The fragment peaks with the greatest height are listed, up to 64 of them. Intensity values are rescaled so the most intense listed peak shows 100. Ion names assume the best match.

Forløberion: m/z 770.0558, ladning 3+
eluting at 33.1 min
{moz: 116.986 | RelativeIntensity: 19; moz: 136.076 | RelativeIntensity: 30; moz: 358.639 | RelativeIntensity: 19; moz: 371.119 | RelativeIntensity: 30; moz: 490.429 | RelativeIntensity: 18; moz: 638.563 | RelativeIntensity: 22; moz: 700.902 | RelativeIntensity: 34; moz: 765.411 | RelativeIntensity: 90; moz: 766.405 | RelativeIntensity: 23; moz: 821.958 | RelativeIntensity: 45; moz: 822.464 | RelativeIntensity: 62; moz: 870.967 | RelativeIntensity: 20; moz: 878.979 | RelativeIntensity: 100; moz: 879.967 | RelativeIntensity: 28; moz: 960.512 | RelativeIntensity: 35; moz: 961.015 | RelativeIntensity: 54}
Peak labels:
700.902  y12(2+)
765.411  y13(2+) +E
821.958  y14(2+) +I
878.979  y15(2+) +N
960.512  y16(2+) +Y
371.119  b4-H2O
136.076  imm. Y
822.464  y14(2+) iso1
961.015  y16(2+) iso1
Putative IDs:
  EDGSYNIETALVVVEDDRKR - 90%
Modified residues: none; Calculated mass: 2307.1343 Da; Intensity explained: 76%; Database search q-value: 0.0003; Protein: V-type ATP synthase alpha chain (atpA, A0A4P9C5I3); Observed mass: 2307.146 Da

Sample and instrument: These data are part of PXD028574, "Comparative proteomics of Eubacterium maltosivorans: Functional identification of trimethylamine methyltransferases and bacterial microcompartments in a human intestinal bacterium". The sample analysed here came from Eubacterium maltosivorans. Experimental condition: material: cells; medium: basal medium with 2.5 g/L peptone and 2.5 g/L yeast extract; treatment: carnitine; dose: 20 mM; time: late exponential phase. The enzyme used for digestion was trypsin. Instrument: Orbitrap Exploris 480 (fragmentation by HCD).